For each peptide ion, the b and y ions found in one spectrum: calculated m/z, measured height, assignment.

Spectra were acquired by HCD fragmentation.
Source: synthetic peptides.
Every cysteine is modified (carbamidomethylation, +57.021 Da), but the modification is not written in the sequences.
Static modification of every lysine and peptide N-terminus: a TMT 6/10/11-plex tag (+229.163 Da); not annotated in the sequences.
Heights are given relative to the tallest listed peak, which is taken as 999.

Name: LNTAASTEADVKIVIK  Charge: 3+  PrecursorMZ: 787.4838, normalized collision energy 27
343.254 110 b1
376.276 170 y1
457.297 40 b2
489.360 80 y2
529.889 70 y5(2+)
558.345 20 b3
579.423 999 y6(2+)
588.428 90 y3
629.382 40 b4
636.936 60 y7(2+)
672.455 140 y8(2+)
700.419 50 b5
701.512 110 y4
830.470 190 b12(2+)
866.535 100 y12(2+)
887.012 100 b13(2+)
902.053 50 y13(2+)
936.546 100 b14(2+)
952.577 40 y14(2+)
993.088 80 b15(2+)
1009.599 130 y15(2+)
1017.541 30 b8
1203.605 160 b10

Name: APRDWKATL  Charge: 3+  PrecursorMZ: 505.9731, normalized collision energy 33
132.102 121 y1
233.150 310 y2
277.684 258 b3(2+)
301.207 276 b1
304.187 34 y3
335.198 999 b4(2+)
428.237 52 b5(2+)
606.866 17 b6(2+)
608.356 276 y8(2+)
661.445 103 y4
669.388 52 b4
847.524 172 y5
855.467 17 b5
962.551 52 y6

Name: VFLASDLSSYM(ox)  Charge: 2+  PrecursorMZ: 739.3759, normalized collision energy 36
166.053 999 y1
329.117 390 y2
329.239 150 b1
416.149 40 y3
476.307 190 b2
503.181 10 y4
589.391 300 b3
660.428 240 b4
747.460 100 b5
862.487 689 b6
975.571 120 b7
1062.603 80 b8
1149.635 20 b9

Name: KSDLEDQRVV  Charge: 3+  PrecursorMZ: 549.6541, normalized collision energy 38
118.086 20 y1
217.155 30 y2
294.218 50 b1(2+)
337.734 30 b2(2+)
373.256 20 y3
395.247 579 b3(2+)
451.789 70 b4(2+)
501.314 759 y4
516.310 220 b5(2+)
573.824 999 b6(2+)
616.341 30 y5
637.853 70 b7(2+)
858.468 90 y7
1060.527 20 y9

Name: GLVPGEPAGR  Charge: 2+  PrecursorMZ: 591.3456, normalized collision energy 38
175.119 300 y1
232.140 40 y2
287.192 230 b1
303.178 10 y3
342.177 20 y7(2+)
400.230 919 y4
400.276 639 b2
499.344 999 b3
529.273 10 y5
586.294 40 y6
653.418 90 b5
683.347 509 y7
782.461 400 b6
895.500 40 y9
950.551 20 b8
1007.572 40 b9

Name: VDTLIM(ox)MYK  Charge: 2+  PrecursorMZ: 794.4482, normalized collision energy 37
329.239 430 b1
376.276 649 y1
444.266 999 b2
539.339 390 y2
545.313 529 b3
658.397 819 b4
670.380 370 y3
771.481 679 b5
817.415 90 y4
918.517 90 b6
930.499 60 y5
1043.583 30 y6
1049.557 50 b7
1144.631 50 y7
1212.621 50 b8
1259.658 50 y8

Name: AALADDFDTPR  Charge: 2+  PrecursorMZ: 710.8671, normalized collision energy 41
175.119 709 y1
272.172 569 y2
301.207 799 b1
372.244 949 b2
373.219 999 y3
485.328 649 b3
488.246 50 y4
556.366 290 b4
635.315 549 y5
671.393 420 b5
750.342 320 y6
786.419 769 b6
865.369 40 y7
933.488 50 b7
936.406 70 y8
1048.515 250 b8
1049.490 110 y9
1120.527 60 y10
1149.562 10 b9

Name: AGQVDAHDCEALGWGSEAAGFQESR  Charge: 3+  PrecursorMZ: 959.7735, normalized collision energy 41
120.081 60 imm F
175.119 150 y1
262.151 170 y2
301.207 80 b1
358.229 60 b2
391.194 30 y3
454.743 170 b7(2+)
486.287 280 b3
512.256 599 b8(2+)
519.252 40 y4
569.760 10 y11(2+)
585.356 120 b4
592.272 200 b9(2+)
656.793 220 b10(2+)
666.321 20 y5
692.312 130 b11(2+)
700.383 999 b5
723.342 90 y6
771.420 549 b6
777.364 30 b13(2+)
794.379 80 y7
865.416 120 y8
908.479 50 b7
942.431 20 b16(2+)
994.459 40 y9
1023.506 60 b8
1081.491 40 y10
1138.512 170 y11
1312.579 10 b10
1324.592 60 y12
1381.613 130 y13
1383.616 20 b11
1494.697 40 y14
1565.734 20 y15

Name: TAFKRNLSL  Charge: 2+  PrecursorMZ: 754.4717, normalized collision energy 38
331.218 689 b1
402.255 380 b2
453.794 110 b4(2+)
531.845 759 b5(2+)
549.323 190 b3
553.848 160 y7(2+)
588.866 719 b6(2+)
589.366 480 y8(2+)
602.362 300 y5
645.408 549 b7(2+)
688.924 999 b8(2+)
906.581 100 b4
959.620 130 y6
1106.688 200 y7
1177.725 509 y8
1289.809 80 b7

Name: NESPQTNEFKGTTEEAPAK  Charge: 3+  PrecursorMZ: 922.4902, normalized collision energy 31
272.686 20 y3(2+)
344.213 190 b1
376.276 260 y1
447.313 30 y2
473.256 519 b2
544.366 979 y3
560.288 589 b3
615.403 500 y4
744.445 250 y5
745.435 260 y10(2+)
785.399 120 b5
817.433 789 b10(2+)
818.969 470 y11(2+)
845.944 220 b11(2+)
873.488 180 y6
883.490 150 y12(2+)
886.447 110 b6
896.468 290 b12(2+)
940.512 180 y13(2+)
946.991 180 b13(2+)
974.536 210 y7
991.036 170 y14(2+)
1000.490 90 b7
1011.513 370 b14(2+)
1055.065 60 y15(2+)
1075.583 130 y8
1076.034 769 b15(2+)
1103.591 929 y16(2+)
1111.552 999 b16(2+)
1129.532 250 b8
1132.605 400 y9
1147.107 699 y17(2+)
1160.079 40 b17(2+)
1195.597 180 b18(2+)
1211.629 210 y18(2+)
1276.601 80 b9
1489.863 40 y10

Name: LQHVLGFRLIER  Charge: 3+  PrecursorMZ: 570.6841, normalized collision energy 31
175.119 683 y1
304.690 421 b3(2+)
343.254 158 b1
354.224 368 b4(2+)
410.766 105 b5(2+)
471.313 210 b2
530.330 105 y4
590.861 105 b8(2+)
608.372 315 b3
620.370 105 y10(2+)
684.399 263 y11(2+)
707.440 53 b4
768.467 999 b11(2+)